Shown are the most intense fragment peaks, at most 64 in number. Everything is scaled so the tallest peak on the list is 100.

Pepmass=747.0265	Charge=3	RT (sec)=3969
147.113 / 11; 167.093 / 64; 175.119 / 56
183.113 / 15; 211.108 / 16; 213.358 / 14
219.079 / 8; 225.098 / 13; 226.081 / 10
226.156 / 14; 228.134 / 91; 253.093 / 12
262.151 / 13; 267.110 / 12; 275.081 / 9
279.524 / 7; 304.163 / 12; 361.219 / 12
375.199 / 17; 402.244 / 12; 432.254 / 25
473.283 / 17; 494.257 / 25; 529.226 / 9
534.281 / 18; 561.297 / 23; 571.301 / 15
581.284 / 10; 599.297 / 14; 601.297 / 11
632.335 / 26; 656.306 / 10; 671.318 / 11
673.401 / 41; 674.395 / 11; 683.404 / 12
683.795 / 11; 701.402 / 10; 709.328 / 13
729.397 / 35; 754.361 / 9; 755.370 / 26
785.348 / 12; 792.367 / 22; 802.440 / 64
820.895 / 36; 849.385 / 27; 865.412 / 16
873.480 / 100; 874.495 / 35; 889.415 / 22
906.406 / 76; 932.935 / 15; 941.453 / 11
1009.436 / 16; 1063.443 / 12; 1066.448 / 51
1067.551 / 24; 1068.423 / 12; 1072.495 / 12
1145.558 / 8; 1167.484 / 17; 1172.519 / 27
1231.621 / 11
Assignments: y1 = 175.12 | b2-NH3 = 211.11 | internal SH = 225.10 | b2 = 228.13 | internal HE = 267.11 | b3 = 375.20 | y3 = 402.24 | y4 = 473.28 | y9 2+ = 534.28 | a5 = 571.30 | b5-H2O = 581.28 | b5 = 599.30 | b6 = 656.31 | y11-H2O 2+ = 671.32 | y6 = 673.40 | b11 2+ = 683.80 | y18 3+ = 709.33 | y13 2+ = 792.37 | y7 = 802.44 | y14 2+ = 820.90 | y8 = 873.48 | y15 2+ = 889.42 | y16 2+ = 932.94 | b9 = 1009.44 | y9 = 1067.55 | b10 = 1172.52
Interpretation: LNFSHGSHEYH(cam)AESIANIR
Match confidence: 0.90
Modified residues: carbamidomethylation on H11
Elemental formula: C97H143N31O31
Matched intensity: 49%
Bonds covered: 14 of 18
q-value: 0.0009
From protein: Pyruvate kinase PKLR (Pklr, P12928)
Location: 117-135
Taxon: Rattus norvegicus
Residues whose order the peaks leave open: S7-E9, S14-I15, N17-I18

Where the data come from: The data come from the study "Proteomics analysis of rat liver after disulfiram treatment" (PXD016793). The biological source of the sample is Rattus norvegicus. Sample conditions: strain: Sprague-Dawley; material: liver; treatment: none (standard diet alone); dose: 0 mg/kg body weight; medium: standard diet; time: 12 weeks. The digest was prepared with trypsin. Recorded with HCD fragmentation (instrument: Q Exactive).